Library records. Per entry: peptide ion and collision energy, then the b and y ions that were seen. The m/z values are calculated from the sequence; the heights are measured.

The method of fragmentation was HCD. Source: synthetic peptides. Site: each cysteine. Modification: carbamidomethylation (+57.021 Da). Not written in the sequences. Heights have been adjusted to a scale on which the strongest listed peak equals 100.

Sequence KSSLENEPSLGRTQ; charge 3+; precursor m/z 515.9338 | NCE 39
  147.076 62 (y1)
  216.134 6 (b2)
  248.124 12 (y2)
  273.150 1 (b5(2+))
  287.669 2 (y5(2+))
  303.166 3 (b3)
  330.172 3 (b6(2+))
  379.711 27 (y7(2+))
  404.225 6 (y3)
  416.250 14 (b4)
  461.247 100 (y4)
  545.293 20 (b5)
  574.331 58 (y5)
  659.336 21 (b6)
  661.363 93 (y6)
  700.362 3 (b13(2+))
  758.416 82 (y7)
  788.378 19 (b7)
  972.463 3 (b9)

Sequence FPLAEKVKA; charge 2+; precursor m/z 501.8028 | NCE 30
  218.150 8 (y2)
  245.128 16 (b2)
  317.218 2 (y3)
  358.213 4 (b3)
  379.742 5 (y7(2+))
  428.269 100 (y8(2+))
  429.250 3 (b4)
  457.279 10 (b8(2+))
  558.292 1 (b5)
  574.356 6 (y5)
  645.393 21 (y6)
  686.387 2 (b6)
  758.477 23 (y7)
  785.456 3 (b7)
  855.530 8 (y8)

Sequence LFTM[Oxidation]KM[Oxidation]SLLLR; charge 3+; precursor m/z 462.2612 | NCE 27
  175.119 11 (y1)
  201.147 1 (y3(2+))
  261.160 22 (b2)
  288.203 10 (y2)
  401.287 28 (y3)
  436.206 1 (b7(2+))
  438.770 10 (y7(2+))
  512.288 13 (y8(2+))
  514.371 8 (y4)
  562.812 100 (y9(2+))
  601.403 19 (y5)
  636.346 51 (y10(2+))
  637.338 11 (b5)
  748.439 11 (y6)
  871.405 2 (b7)
  876.534 12 (y7)
  984.489 1 (b8)

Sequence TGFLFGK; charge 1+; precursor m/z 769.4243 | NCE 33
  147.113 10 (y1)
  159.076 5 (b2)
  204.134 28 (y2)
  306.145 100 (b3)
  351.203 79 (y3)
  419.229 25 (b4)
  464.287 24 (y4)
  566.297 5 (b5)
  611.355 7 (y5)
  623.319 2 (b6)
  668.377 5 (y6)